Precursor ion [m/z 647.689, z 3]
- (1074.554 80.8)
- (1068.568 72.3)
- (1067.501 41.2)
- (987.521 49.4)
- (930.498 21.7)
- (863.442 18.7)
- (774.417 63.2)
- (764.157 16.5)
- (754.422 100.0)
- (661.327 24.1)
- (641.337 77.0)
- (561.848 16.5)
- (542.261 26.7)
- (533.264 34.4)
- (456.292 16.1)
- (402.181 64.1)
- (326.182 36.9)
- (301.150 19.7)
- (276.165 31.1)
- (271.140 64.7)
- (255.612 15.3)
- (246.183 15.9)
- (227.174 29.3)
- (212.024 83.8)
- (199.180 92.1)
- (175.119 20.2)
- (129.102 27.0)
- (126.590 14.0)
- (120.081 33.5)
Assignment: RQEQVLLSGGVIQQETR
Reliability: near certain, 99%
Formula: C81H141N27O28
Explained intensity: 62%
Bond coverage: 12 of 16
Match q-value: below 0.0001
Source protein: Aspartyl/glutamyl-tRNA(Asn/Gln) amidotransferase subunit B (gatB, A0A086DQ38)
Neutral mass: 1940.045 Da
Order not shown by the fragments: R1-Q4, Q14-E15
Assignments:
- 175.12: y1+
- 199.18: int. LL-CO
- 227.17: int. LL
- 276.17: y2+
- 301.15: int. SGGV
- 533.26: y4+
- 542.26: b4+
- 641.34: b5+
- 661.33: y5+
- 754.42: b6+
- 774.42: y6+
- 930.50: y8+
- 987.52: y9+
- 1068.57: b10+
- 1074.55: y10+

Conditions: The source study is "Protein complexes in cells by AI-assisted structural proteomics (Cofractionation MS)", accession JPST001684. This one is from Bacillus subtilis subsp. subtilis str. 168. Sample conditions: strain: 168. Proteins were digested with trypsin. The mass spectrometer was Q Exactive.